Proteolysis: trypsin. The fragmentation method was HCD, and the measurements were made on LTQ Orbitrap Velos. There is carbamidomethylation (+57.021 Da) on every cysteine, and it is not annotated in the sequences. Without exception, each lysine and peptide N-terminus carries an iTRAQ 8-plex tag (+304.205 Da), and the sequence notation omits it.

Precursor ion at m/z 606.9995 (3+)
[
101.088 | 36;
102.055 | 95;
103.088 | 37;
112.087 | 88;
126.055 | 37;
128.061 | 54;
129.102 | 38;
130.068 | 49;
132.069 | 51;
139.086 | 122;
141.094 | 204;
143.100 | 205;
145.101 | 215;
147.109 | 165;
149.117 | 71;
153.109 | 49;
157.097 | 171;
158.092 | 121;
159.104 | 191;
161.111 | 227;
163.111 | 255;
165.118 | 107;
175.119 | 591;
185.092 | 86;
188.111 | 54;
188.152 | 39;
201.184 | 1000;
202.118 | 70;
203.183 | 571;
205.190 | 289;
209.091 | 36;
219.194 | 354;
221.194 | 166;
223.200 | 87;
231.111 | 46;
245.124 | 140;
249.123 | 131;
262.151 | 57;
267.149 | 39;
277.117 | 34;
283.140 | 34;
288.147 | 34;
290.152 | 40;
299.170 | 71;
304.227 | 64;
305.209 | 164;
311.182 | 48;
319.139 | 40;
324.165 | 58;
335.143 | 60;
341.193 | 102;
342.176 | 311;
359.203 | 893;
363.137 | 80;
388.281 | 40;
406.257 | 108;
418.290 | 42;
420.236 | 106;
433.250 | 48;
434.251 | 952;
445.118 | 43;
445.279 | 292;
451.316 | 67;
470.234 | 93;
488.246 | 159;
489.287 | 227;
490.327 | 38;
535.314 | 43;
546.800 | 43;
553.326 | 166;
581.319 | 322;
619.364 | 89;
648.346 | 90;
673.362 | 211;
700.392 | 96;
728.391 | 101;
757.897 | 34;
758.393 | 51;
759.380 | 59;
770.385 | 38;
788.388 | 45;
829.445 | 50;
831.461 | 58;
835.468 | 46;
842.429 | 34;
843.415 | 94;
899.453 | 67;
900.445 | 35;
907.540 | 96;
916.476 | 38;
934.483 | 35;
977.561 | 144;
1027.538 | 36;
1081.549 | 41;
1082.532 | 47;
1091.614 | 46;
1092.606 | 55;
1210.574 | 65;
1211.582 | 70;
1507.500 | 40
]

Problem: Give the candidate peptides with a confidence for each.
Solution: EFFNGKEPSR (99%)

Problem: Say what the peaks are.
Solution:
102.055 → E immonium
112.087 → R-NH3 immonium
158.092 → y1-NH3
175.119 → y1
245.124 → y2-NH3
262.151 → y2
305.209 → whole tag
319.139 → internal FNG
341.193 → y3-H2O
342.176 → y3-NH3
359.203 → y3
406.257 → a1
434.251 → b1
470.234 → y4-H2O
488.246 → y4
489.287 → y6(2+)
553.326 → a2
581.319 → b2
619.364 → internal GKE
700.392 → a3
728.391 → b3
842.429 → b4
899.453 → b5
900.445 → b5+i
977.561 → y6
1091.614 → y7
1092.606 → y7+i

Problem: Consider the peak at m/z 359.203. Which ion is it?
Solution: The signal at m/z 359.203 corresponds to y3, namely the last 3 residues (PSR), charge 1+.

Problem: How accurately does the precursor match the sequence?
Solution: By calculation the m/z is 607.0035, which means an error of -6.5 ppm.